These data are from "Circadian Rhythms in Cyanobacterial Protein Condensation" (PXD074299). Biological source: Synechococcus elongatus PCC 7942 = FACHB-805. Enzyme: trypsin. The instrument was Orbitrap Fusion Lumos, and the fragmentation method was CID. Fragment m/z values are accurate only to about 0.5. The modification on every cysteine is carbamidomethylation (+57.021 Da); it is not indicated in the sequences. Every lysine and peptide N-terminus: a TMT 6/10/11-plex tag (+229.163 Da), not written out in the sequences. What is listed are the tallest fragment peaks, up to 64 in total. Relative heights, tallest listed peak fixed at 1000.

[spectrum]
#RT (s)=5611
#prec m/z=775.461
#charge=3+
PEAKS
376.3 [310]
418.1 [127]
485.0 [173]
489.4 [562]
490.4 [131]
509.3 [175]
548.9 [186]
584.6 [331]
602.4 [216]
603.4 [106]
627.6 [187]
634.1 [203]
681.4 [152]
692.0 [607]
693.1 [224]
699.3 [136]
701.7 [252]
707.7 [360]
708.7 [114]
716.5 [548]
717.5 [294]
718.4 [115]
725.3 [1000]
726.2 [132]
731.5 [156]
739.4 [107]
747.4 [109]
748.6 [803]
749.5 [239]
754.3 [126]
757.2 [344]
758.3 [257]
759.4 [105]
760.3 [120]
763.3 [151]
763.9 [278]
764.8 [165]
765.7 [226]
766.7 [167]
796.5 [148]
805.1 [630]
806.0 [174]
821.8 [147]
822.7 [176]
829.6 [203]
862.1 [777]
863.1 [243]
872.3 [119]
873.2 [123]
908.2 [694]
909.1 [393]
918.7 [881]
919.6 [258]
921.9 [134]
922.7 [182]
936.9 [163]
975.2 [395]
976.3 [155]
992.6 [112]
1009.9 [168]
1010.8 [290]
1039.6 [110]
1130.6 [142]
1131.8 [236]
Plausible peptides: {"RVPEEQGVEELINLIK": "99%"}
Calculated monoisotopic mass: 2323.3517 Da
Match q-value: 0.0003
Organism: Synechococcus elongatus
Measured neutral mass: 2323.361 Da
Explained peaks: 918.7 -> b14^2; 748.6 -> b11^2; 862.1 -> b13^2; 805.1 -> b12^2; 692.0 -> b10^2; 489.4 -> y2; 716.5 -> y4; 975.2 -> b15^2; 584.6 -> y3-H2O; 376.3 -> y1; 717.5 -> y4 isotope; 602.4 -> y3; 829.6 -> y5; 627.6 -> b9^2; 490.4 -> y2 isotope; 872.3 -> y13^2; 603.4 -> y3 isotope